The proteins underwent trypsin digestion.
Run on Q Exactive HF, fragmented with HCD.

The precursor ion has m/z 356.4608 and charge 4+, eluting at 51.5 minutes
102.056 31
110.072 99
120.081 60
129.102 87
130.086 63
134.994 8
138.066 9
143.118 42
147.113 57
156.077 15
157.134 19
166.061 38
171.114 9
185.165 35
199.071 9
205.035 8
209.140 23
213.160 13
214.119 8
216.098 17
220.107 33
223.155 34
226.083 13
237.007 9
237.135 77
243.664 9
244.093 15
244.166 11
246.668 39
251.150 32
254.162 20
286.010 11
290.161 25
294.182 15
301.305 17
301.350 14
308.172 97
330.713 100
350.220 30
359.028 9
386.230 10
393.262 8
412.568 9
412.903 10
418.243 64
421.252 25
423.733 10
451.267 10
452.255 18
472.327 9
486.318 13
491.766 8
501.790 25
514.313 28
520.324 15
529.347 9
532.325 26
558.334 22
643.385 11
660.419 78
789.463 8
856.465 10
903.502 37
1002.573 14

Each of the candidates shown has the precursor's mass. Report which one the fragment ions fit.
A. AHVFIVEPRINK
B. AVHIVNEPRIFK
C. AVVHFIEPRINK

Answer: B
The b and y ions that match come to 4 for A, 16 for B and 4 for C.

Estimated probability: 0.99
Marked peaks: 147.113 = y1, 294.182 = y2, 660.419 = y5, 330.713 = y5^2+, 789.463 = y6, 903.502 = y7, 452.255 = y7^2+, 1002.573 = y8, 501.790 = y8^2+, 558.334 = y9^2+, 418.243 = y10^3+, 451.267 = y11^3+, 171.114 = b2, 308.172 = b3, 421.252 = b4, 520.324 = b5, 129.102 = y1-H2O, 130.086 = y1-NH3, 386.230 = y6-H2O^2+, 290.161 = b3-H2O, 143.118 = a2, 393.262 = a4, 185.165 = int. IV-CO, 209.140 = int. VH-CO, 213.160 = int. IV, 214.119 = int. VN, 216.098 = int. NE-CO, 223.155 = int. HI-CO, 226.083 = int. NE-H2O, 237.135 = int. VH, 244.093 = int. NE, 251.150 = int. HI, 254.162 = int. PR, 350.220 = int. VHI, 514.313 = int. PRIF, 102.056 = imm. E, 110.072 = imm. H, 120.081 = imm. F